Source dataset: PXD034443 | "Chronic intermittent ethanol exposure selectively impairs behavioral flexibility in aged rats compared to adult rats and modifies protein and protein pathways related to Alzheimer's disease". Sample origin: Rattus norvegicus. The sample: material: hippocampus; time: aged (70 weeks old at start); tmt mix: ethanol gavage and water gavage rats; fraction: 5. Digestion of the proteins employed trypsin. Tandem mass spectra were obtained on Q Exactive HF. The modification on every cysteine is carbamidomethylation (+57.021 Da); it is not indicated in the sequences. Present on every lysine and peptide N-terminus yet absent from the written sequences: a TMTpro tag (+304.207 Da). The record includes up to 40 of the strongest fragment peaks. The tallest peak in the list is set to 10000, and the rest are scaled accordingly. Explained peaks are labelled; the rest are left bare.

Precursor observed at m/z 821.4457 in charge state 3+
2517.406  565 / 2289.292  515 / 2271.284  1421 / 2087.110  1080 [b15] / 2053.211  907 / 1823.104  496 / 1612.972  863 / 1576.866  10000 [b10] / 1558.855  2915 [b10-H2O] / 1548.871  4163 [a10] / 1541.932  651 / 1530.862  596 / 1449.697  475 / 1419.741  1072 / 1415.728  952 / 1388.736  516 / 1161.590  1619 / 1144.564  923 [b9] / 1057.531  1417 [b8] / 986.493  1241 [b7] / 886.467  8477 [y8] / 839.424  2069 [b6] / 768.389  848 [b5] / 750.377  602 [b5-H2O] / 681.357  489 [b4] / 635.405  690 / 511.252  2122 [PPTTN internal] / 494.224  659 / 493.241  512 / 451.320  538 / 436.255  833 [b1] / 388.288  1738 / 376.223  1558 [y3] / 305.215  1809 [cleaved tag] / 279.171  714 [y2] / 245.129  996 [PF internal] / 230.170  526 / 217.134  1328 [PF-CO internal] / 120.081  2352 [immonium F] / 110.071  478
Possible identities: {"MTGSSAFASKPPTTNPFL": "99%"}
Modified residues: only the fixed ones
Monoisotopic mass: 2461.3172 Da
Explained intensity: 74%
Cleavages seen: 10 of 17
Protein: ArfGAP with FG repeats 2 (Agfg2, A0A8I6GAX8)
Organism: Rattus norvegicus
Precursor neutral mass: 2461.315 Da
Residues the ladder does not order: T2-S4, P11-N15, F17-L18